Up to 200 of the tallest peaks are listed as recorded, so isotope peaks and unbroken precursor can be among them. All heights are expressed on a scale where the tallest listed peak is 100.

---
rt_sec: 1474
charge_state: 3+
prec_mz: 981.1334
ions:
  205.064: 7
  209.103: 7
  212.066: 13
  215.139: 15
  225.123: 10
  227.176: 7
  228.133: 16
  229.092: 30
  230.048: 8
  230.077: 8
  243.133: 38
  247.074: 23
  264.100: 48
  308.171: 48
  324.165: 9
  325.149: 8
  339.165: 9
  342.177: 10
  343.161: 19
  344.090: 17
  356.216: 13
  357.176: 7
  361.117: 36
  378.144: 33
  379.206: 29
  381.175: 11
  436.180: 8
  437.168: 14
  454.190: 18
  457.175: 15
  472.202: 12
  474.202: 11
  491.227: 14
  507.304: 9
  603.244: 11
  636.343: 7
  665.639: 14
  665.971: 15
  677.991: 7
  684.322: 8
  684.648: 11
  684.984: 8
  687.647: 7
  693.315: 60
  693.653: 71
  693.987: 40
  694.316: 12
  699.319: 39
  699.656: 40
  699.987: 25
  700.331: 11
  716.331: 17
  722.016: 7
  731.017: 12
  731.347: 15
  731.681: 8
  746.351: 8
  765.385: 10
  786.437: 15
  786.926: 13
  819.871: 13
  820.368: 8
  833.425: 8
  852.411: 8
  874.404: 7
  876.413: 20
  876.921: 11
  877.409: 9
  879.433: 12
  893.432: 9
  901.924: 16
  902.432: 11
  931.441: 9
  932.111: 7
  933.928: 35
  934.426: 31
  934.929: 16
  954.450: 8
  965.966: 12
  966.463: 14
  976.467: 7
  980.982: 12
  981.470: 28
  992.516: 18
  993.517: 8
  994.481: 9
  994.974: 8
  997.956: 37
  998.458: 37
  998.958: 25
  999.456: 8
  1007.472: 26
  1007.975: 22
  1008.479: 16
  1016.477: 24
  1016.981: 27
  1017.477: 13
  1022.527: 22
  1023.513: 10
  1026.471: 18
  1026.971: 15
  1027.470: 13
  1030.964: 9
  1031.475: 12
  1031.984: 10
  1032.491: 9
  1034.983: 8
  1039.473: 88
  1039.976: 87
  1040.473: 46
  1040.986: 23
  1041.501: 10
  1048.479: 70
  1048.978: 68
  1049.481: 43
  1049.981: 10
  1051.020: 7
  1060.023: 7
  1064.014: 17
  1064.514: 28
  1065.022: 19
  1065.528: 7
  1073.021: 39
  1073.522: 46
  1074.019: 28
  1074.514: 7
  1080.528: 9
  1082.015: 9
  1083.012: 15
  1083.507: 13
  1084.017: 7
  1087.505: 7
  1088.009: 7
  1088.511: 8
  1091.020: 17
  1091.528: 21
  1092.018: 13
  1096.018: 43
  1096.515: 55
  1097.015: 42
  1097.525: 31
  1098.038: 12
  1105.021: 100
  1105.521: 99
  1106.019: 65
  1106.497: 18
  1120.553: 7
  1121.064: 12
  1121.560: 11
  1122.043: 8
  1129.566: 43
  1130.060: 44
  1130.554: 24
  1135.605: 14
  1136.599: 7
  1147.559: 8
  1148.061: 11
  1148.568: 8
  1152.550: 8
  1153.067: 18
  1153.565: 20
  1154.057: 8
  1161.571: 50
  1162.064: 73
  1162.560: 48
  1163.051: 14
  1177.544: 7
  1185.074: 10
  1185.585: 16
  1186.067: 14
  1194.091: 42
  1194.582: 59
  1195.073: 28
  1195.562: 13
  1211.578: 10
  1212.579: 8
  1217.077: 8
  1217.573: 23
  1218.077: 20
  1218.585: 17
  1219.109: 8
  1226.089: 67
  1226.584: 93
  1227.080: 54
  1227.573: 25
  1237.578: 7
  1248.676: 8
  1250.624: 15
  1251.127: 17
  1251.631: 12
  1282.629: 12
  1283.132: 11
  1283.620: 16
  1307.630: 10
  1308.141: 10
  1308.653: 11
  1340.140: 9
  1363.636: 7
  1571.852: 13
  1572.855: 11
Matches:
1. VAHAKEENLSM(ox)HQM(ox)LDQTLLELNNM, very strong
Mods: oxidation on M11 and oxidation on M14
Calculated monoisotopic mass: 2940.3780 Da
Bonds covered: 19 of 24
Order taken from the database: V1-H3, S10-H12, N24-M25
Explained peaks: y2 (264.100), y3 (378.144), y4 (491.227), b3 (308.171), b4 (379.206), b5 (507.304), b6 (636.343), b7 (765.385), b8 (879.433), b9 (992.516), b12 (1363.636), b13^2 (746.351), b14^2 (819.871), b15^2 (876.413), b16^2 (933.928), b17^2 (997.956), b18^2 (1048.479), b19^2 (1105.021), b20^2 (1161.571), b21^2 (1226.089), b22^2 (1282.629), y2-NH3 (247.074), y3-NH3 (361.117), y4-NH3 (474.202), y5-NH3 (603.244), y6-NH3 (716.331), b18-H2O^2 (1039.473), b19-H2O^2 (1096.018), b20-H2O^2 (1152.550), b21-H2O^2 (1217.077), b21-NH3^2 (1217.573), int(AH) (209.103), int(TL) (215.139), int(LE-H2O) (225.123), int(LL) (227.176), int(NL) (228.133), int(NN) (229.092), int(LE) (243.133), int(ENL-H2O) (339.165), int(LNN) (342.177), int(LLE) (356.216), int(ENL) (357.176), b14^2 M+1 (820.368), b15^2 M+1 (876.921), b16^2 M+1 (934.426), b16^2 M+2 (934.929), b9 M+1 (993.517), b17^2 M+1 (998.458), b17^2 M+2 (998.958), b17^2 M+3 (999.456), b18-H2O^2 M+1 (1039.976), b18-H2O^2 M+2 (1040.473), b18^2 M+1 (1048.978), b18^2 M+2 (1049.481), b18^2 M+3 (1049.981), b19-H2O^2 M+1 (1096.515), b19-H2O^2 M+2 (1097.015), b19-H2O^2 M+3 (1097.525), b19^2 M+1 (1105.521), b19^2 M+2 (1106.019), b20^2 M+1 (1162.064), b20^2 M+2 (1162.560), b21-NH3^2 M+1 (1218.077), b21-NH3^2 M+2 (1218.585), b21^2 M+1 (1226.584), b21^2 M+2 (1227.080), b21^2 M+3 (1227.573), b22^2 M+1 (1283.132)

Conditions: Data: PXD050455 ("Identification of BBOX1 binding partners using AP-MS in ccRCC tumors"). The sample under study is from Homo sapiens. Sample details: material: cell-derived xenograft tumor; extract: HA-agarose immunoprecipitate, tryptic digest. Cleaved with trypsin. Fragment spectra were generated by HCD and measured on Q Exactive HF.